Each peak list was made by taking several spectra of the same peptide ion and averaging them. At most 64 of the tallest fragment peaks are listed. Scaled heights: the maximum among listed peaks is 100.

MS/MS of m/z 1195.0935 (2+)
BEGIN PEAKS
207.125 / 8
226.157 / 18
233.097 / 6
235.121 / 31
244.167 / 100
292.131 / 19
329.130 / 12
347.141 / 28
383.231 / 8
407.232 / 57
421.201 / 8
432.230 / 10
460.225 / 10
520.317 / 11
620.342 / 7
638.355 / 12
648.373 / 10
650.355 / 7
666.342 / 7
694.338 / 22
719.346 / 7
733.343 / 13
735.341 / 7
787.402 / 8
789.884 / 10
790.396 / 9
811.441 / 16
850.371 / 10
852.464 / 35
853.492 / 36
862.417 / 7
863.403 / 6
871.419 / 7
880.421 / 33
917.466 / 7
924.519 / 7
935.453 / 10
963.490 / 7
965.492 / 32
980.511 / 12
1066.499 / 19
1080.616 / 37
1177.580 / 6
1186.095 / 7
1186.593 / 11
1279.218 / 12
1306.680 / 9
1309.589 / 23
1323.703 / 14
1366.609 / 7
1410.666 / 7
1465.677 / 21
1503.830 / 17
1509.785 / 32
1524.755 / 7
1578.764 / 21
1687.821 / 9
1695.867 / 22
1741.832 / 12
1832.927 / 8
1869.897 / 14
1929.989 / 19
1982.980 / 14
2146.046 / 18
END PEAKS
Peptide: MTNLPHWWQN(+0.98)GVIYQIYPK
Confidence: 99%
Modified residues: deamidation on N10 | Formula: C114H161N27O28S | Theoretical neutral mass: 2388.1725 Da | Share of listed intensity explained: 80% | Backbone bonds with an ion: 15 of 18
What each peak is:
m/z 244.167: y(2)
m/z 407.232: y(3)
m/z 1080.616: y(9)
m/z 880.421: b(7)
m/z 1509.785: y(12)
m/z 965.492: y(15) 2+
m/z 235.121: internal-PH
m/z 347.141: b(3)
m/z 1309.589: b(10)
m/z 1695.867: y(13)
m/z 694.338: b(6)
m/z 1465.677: b(12)
m/z 1578.764: b(13)
m/z 1929.989: y(15)
m/z 292.131: internal-YQ
m/z 1066.499: b(8)
m/z 226.157: y(2)-H2O
m/z 2146.046: b(17)
m/z 811.441: y(6)
m/z 1982.980: b(16)
m/z 1323.703: y(11)
m/z 1869.897: b(15)
m/z 733.343: b(12) 2+
m/z 329.130: b(3)-H2O
m/z 1741.832: b(14)
m/z 520.317: y(4)
m/z 1186.593: precursor-NH3 2+
m/z 460.225: b(4)
m/z 432.230: a(4)
m/z 850.371: internal-PHWWQN(+0.98)
m/z 648.373: y(5)
m/z 789.884: b(13) 2+
m/z 935.453: b(15) 2+
m/z 1306.680: y(11)-NH3
m/z 790.396: b(13) 2+ isotope
m/z 1832.927: y(14)
m/z 207.125: internal-PH-CO
m/z 421.201: internal-PHW
m/z 1366.609: b(11)
m/z 924.519: y(7)
m/z 666.342: a(6)
m/z 735.341: internal-PHWWQ
m/z 1186.095: precursor-H2O 2+
m/z 871.419: b(14) 2+
m/z 862.417: b(7)-H2O
m/z 233.097: b(2)

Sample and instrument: Organism of origin: Escherichia coli. Fragmentation: HCD.